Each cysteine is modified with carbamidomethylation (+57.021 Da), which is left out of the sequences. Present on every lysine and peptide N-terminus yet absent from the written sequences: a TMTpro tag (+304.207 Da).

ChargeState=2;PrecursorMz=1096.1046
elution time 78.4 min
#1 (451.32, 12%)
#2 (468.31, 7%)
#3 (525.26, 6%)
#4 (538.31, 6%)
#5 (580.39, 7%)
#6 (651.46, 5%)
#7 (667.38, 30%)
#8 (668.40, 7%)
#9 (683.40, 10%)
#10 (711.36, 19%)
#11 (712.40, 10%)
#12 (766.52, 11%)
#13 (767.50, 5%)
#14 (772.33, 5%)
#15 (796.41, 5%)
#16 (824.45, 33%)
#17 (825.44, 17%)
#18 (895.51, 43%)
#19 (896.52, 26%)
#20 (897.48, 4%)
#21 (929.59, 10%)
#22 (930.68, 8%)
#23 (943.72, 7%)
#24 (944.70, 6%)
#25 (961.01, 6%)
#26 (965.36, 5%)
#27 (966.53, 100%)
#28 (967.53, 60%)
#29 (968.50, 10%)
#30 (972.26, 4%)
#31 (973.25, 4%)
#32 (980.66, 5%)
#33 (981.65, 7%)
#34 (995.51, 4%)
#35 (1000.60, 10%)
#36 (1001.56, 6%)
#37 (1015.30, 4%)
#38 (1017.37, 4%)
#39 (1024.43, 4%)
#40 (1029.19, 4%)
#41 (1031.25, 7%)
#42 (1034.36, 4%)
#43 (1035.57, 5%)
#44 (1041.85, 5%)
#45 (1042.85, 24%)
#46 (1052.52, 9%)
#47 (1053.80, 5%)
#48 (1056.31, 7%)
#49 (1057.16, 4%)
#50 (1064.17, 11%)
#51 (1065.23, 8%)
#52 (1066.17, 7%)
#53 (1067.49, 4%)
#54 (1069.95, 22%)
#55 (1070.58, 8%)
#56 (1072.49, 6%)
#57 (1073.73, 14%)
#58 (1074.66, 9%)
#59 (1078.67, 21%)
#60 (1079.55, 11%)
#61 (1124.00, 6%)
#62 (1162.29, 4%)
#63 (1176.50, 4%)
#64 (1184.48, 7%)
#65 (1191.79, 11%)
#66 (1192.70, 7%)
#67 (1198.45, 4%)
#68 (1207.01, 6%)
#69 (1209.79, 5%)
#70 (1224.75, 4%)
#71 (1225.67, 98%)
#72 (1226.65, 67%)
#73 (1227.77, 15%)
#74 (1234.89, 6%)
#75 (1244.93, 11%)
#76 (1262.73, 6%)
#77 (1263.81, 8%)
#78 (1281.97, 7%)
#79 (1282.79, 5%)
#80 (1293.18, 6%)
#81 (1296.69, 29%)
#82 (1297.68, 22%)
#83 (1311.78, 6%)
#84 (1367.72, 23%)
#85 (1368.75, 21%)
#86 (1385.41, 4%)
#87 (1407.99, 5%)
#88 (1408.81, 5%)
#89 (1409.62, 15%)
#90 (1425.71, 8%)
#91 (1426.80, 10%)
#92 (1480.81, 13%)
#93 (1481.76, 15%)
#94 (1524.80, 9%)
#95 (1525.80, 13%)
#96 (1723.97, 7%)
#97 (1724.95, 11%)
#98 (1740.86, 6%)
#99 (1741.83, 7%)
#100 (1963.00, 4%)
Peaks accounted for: 451.32 (y1); 580.39 (y2); 667.38 (y3); 766.52 (y4); 929.59 (y5); 1000.60 (y6); 1225.67 (y8); 1296.69 (y9); 1367.72 (y10); 1480.81 (y11); 1723.97 (y13); 468.31 (b1); 525.26 (b2); 711.36 (b3); 824.45 (b4); 895.51 (b5); 966.53 (b6); 1262.73 (b9); 1425.71 (b10); 1524.80 (b11); 1740.86 (b13); 1408.81 (b10-NH3); 683.40 (a3); 796.41 (a4); 1035.57 (a7); 668.40 (y3 isotope); 712.40 (b3 isotope); 767.50 (y4 isotope); 825.44 (b4 isotope); 896.52 (b5 isotope); 967.53 (b6 isotope); 1001.56 (y6 isotope); 1226.65 (y8 isotope); 1297.68 (y9 isotope); 1368.75 (y10 isotope); 1741.83 (b13 isotope)
Peptide: YGWLAAPQAYVSEK
Confidence: 0.99
Elemental formula: C91[13C]14H157N19[15N]4O27 | Calculated mass: 2190.1970 Da | Precursor error: -1.1 ppm | Matched intensity: 61% | Bond coverage: 12 of 13 | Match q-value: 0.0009 | Protein: 1,4-alpha-glucan-branching enzyme (GBE1, Q04446) | Protein's organism: Homo sapiens | Stretches of unproven order: P7-Q8

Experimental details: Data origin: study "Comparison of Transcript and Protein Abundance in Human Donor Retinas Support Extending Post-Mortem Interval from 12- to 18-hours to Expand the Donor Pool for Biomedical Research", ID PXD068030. The sample was sourced from Homo sapiens. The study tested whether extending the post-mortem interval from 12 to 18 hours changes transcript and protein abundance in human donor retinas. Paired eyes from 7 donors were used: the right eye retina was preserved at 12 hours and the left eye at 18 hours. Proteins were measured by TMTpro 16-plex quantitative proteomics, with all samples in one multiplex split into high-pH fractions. Recorded for this sample: material: retina (macular punch inferior to fovea); mixed in multiplex: post-mortem interval 12 h and 18 h, 7 donors; fraction: high pH fraction 33% acetonitrile. Protease used: trypsin. Data were collected with CID fragmentation on Orbitrap Eclipse. The fragment scans are low resolution (about ±0.5 m/z).